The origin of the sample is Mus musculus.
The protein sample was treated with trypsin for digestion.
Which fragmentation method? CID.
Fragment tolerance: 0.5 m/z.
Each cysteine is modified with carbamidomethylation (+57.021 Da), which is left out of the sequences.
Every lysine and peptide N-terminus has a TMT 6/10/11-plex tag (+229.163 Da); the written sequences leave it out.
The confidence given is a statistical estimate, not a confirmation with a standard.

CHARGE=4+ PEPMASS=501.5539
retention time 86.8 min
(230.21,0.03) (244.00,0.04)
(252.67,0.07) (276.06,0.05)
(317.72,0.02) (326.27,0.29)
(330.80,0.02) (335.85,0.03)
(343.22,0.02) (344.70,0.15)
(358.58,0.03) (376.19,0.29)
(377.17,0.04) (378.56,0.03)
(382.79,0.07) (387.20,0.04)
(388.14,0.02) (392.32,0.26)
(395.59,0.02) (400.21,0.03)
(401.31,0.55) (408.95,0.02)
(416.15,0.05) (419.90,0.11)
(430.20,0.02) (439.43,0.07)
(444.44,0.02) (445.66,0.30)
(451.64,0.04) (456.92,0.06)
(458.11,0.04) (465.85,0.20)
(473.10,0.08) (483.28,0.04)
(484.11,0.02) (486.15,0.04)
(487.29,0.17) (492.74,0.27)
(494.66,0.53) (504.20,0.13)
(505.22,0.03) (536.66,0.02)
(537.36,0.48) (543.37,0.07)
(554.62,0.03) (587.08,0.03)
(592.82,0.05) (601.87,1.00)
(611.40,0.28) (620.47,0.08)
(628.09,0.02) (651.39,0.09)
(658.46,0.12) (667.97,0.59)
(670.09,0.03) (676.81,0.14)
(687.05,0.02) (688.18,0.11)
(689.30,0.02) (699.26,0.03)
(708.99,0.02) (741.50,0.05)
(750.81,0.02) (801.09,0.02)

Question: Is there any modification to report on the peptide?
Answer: None.

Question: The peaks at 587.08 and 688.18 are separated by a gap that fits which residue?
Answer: The gap is 101.10, which matches threonine (T), residue mass 101.05.

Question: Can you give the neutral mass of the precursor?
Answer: 2002.186 Da, which is the difference m/z − 1.00728 multiplied by 4.

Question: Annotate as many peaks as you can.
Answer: [(376.19, "y1"), (504.20, "y2"), (651.39, "y3"), (326.27, "y3^2"), (537.36, "y7^2"), (601.87, "y8^2"), (658.46, "y9^2"), (416.15, "b2"), (473.10, "b3"), (587.08, "b4"), (688.18, "b5"), (344.70, "b5^2"), (401.31, "b6^2"), (465.85, "b7^2"), (676.81, "b11^2"), (487.29, "y2-17"), (611.40, "b10-18^2"), (667.97, "b11-18^2"), (377.17, "y1+i"), (505.22, "y2+i"), (689.30, "b5+i")]

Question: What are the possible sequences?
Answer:
  SVGNTIEPVILFQK [0.99]

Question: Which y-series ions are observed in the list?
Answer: y1, y2, y3, y7, y8 and y9.

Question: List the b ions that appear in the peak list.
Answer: b2, b3, b4, b5, b6, b7 and b11.

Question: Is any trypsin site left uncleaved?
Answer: Missed cleavages: none.

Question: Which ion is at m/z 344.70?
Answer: The peak at m/z 344.70 is b5^2: the first 5 residues (SVGNT), charge 2+.